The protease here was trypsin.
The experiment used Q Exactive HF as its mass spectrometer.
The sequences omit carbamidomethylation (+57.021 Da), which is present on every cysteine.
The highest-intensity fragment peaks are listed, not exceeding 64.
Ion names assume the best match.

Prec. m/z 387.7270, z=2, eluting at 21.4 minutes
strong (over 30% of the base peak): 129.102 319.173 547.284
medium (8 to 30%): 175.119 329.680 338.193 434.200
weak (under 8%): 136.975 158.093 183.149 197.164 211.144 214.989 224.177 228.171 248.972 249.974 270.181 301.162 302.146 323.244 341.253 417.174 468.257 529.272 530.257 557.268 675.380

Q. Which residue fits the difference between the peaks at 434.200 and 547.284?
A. The gap is 113.084, which matches leucine or isoleucine (L/I), residue mass 113.084.

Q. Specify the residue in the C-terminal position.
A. R (arginine).

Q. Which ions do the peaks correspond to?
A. 175.12 is y1, 319.17 is y3, 434.20 is y4, 547.28 is y5, 675.38 is y6, 338.19 is y6++, 228.17 is b2, 341.25 is b3, 158.09 is y1-NH3, 301.16 is y3-H2O, 302.15 is y3-NH3, 417.17 is y4-NH3, 529.27 is y5-H2O, 530.26 is y5-NH3, 329.68 is y6-NH3++, 211.14 is b2-NH3, 323.24 is b3-H2O

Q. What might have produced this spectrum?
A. VKLDGSR, probability 0.99